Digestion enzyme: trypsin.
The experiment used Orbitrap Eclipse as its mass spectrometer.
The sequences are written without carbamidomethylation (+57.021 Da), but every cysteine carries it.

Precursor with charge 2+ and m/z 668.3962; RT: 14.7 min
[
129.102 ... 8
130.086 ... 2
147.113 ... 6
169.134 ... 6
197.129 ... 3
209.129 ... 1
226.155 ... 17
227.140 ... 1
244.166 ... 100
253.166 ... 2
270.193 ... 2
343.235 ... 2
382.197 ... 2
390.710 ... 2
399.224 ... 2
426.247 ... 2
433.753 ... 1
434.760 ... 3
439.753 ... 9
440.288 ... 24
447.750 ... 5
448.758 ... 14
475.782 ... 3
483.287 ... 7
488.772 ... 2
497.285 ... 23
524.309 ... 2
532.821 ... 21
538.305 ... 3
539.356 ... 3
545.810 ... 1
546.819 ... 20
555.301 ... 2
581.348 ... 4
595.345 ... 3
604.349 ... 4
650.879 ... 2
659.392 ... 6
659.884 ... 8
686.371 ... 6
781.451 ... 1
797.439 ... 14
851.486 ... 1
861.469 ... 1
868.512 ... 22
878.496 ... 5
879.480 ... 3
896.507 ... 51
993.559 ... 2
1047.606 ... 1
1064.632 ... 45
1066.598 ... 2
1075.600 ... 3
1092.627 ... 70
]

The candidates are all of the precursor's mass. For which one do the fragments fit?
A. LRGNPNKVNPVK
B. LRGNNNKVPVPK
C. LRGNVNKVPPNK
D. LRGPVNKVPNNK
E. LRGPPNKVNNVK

Choose B, LRGNNNKVPVPK.

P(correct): 0.99
Fragment ions: 147.113 -> y1 +K; 244.166 -> y2 +P; 343.235 -> y3 +V; 440.288 -> y4 +P; 539.356 -> y5 +V; 1066.598 -> y10; 270.193 -> b2 +LR; 555.301 -> b5 +GNN; 797.439 -> b7 +NK; 399.224 -> b7^2+; 896.507 -> b8 +V; 448.758 -> b8^2+; 993.559 -> b9 +P; 497.285 -> b9^2+; 1092.627 -> b10 +V; 546.819 -> b10^2+; 595.345 -> b11^2+ +P; 129.102 -> y1-18; 130.086 -> y1-17; 226.155 -> y2-18; 227.140 -> y2-17; 253.166 -> b2-17; 390.710 -> b7-17^2+; 878.496 -> b8-18; 879.480 -> b8-17; 439.753 -> b8-18^2+; 488.772 -> b9-17^2+; 1075.600 -> b10-17; 538.305 -> b10-17^2+; 868.512 -> a8; 1064.632 -> a10; 659.392 -> p-18^2+; 659.884 -> p-17^2+; 169.134 -> internal VP-28; 197.129 -> internal VP